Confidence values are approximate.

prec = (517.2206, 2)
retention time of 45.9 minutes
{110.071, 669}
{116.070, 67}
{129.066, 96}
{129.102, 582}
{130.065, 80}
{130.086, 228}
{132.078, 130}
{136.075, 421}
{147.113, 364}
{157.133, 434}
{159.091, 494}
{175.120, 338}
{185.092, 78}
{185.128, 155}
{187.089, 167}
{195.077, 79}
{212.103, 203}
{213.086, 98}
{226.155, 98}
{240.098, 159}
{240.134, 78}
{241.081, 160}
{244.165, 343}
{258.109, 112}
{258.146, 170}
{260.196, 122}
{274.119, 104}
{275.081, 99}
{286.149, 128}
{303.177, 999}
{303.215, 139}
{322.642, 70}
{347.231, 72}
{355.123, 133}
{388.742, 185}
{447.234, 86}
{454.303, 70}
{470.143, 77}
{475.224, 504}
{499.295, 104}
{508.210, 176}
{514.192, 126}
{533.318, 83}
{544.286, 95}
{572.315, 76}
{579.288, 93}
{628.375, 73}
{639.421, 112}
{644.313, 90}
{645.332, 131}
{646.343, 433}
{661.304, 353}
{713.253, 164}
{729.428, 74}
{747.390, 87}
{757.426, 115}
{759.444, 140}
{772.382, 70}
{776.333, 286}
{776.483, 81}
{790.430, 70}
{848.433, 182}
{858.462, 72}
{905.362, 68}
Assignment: QEDWGDQR
Confidence: 0.99
Other possibilities: none close
Modified residues: none
Formula: C42H60N14O17
Error: +0.5 ppm
Matched intensity: 35%
Backbone bonds with an ion: 6 of 7
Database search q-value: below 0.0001
Source protein: C-type mannose receptor 2 (Mrc2, Q64449)
Location: 933-940
Organism: Mus musculus
Precursor neutral mass: 1032.427 Da
Residues whose order the peaks leave open: G5-D6
Peak annotations: 303.177 is y2; 475.224 is y4; 159.091 is immonium W; 661.304 is y5; 175.120 is y1; 776.333 is y6; 508.210 is precursor-H2O 2+; 713.253 is b6-H2O; 241.081 is b2-NH3; 240.098 is b2-H2O; 355.123 is b3-H2O; 286.149 is y2-NH3; 258.109 is b2; 322.642 is y5-NH3 2+; 905.362 is y7

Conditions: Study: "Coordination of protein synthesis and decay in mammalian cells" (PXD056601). Sample source (organism): Mus musculus. Protease used: trypsin. Fragmentation: HCD; instrument: Orbitrap Exploris 480.